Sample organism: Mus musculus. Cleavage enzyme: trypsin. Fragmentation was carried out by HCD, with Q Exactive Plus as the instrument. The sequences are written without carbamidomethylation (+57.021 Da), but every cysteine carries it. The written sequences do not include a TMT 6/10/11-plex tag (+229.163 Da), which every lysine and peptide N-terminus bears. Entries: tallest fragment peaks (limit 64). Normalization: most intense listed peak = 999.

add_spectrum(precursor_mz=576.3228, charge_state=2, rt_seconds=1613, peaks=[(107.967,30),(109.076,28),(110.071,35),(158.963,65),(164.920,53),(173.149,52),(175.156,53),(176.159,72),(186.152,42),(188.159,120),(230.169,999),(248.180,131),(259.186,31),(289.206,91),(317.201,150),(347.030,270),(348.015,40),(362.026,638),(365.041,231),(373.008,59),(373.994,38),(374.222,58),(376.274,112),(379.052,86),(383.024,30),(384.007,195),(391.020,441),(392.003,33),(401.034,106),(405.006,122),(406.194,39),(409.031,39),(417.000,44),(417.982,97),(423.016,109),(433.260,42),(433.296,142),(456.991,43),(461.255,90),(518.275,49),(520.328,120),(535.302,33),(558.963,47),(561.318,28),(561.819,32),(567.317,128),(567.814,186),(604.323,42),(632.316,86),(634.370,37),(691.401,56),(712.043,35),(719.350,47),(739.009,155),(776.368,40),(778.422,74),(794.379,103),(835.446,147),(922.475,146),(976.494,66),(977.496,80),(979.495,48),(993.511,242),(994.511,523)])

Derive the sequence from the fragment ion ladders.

The neutral mass of the precursor (m/z 576.3228, 2+) is 1150.631 Da.

Stepping through the y ions from the C-terminus, beginning from water plus a proton (19.018):
y1 376.274: +357.256 = K(+229.16)
y2 433.296: +57.022 = G
y3 520.328: +87.032 = S
y4 634.370: +114.042 = N
y6 778.422: +144.052 = a gap that fits G + S (order open)
y7 835.446: +57.024 = G
What is left from the last y ion to MH+: 316.19 = S with the terminal +229.16

b ions in order from the N-terminus, measured from a proton (1.007):
b1 317.201: +316.194 = S with the terminal +229.16
b2 374.222: +57.021 = G
b3 461.255: +87.033 = S
b4 518.275: +57.020 = G
b5 632.316: +114.041 = N
b6 719.350: +87.034 = S
b7 776.368: +57.018 = G
End of the b ladder to MH+ - H2O: 357.26 = K(+229.16)

We match the spectrum to SGSGNSGK, calculated mass 1150.635 Da.

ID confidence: confident, 99%
What each peak is:
| m/z | ion |
|---|---|
| 376.274 | y1 |
| 433.296 | y2 |
| 520.328 | y3 |
| 634.370 | y4 |
| 778.422 | y6 |
| 835.446 | y7 |
| 317.201 | b1 |
| 374.222 | b2 |
| 461.255 | b3 |
| 518.275 | b4 |
| 632.316 | b5 |
| 719.350 | b6 |
| 776.368 | b7 |
| 289.206 | a1 |
| 433.260 | a3 |
| 604.323 | a5 |
| 567.317 | prec-18^2 |
| 567.814 | prec-17^2 |
| 230.169 | cleaved tag |